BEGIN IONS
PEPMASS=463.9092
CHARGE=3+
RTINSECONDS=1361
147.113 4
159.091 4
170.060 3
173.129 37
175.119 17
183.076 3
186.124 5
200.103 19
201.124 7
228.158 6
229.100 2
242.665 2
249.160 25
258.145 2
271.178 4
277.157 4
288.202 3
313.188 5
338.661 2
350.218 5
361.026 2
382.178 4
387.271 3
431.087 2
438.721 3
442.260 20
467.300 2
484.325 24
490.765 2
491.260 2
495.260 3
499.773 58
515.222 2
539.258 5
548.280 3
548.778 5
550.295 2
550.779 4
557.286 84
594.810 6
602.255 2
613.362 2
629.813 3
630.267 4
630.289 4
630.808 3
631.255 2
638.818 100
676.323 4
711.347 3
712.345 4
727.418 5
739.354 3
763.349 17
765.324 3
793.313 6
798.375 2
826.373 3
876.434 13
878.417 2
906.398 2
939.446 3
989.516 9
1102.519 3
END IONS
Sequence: LYDDRNEPVLR
Confidence in the match: 0.99
Next best: none in contention
Formula: C60H96N18O20
Monoisotopic mass: 1388.7048 Da
Precursor mass error: +0.7 ppm
Matched intensity: 63%
From protein: Mucin 15, cell surface associated (MUC15, F6SFY3)
Location: 290-300
Organism: Equus caballus
Precursor neutral mass: 1388.706 Da
Fragment assignments:
m/z 175.119: y1+
m/z 288.202: y2+
m/z 387.271: y3+
m/z 484.325: y4+
m/z 242.665: y4++
m/z 613.362: y5+
m/z 727.418: y6+
m/z 442.260: y7++
m/z 499.773: y8++
m/z 557.286: y9++
m/z 638.818: y10++
m/z 277.157: b2+
m/z 906.398: b7+
m/z 1102.519: b9+
m/z 271.178: y2-NH3+
m/z 467.300: y4-NH3+
m/z 490.765: y8-H2O++
m/z 491.260: y8-NH3++
m/z 548.280: y9-H2O++
m/z 548.778: y9-NH3++
m/z 629.813: y10-H2O++
m/z 249.160: a2+
m/z 515.222: internal DRNE
Another precursor seems to contribute: TVAQIISHNSYR (3+), giving b2+ 201.124, y4+ 539.258, y6+ 763.349, y7+ 876.434, y8+ 989.516

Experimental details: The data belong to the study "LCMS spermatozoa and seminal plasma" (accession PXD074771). The sample under study is from Equus caballus. The sample: material: seminal plasma. Protease for the digest: trypsin. Data were collected with HCD fragmentation on Q Exactive HF.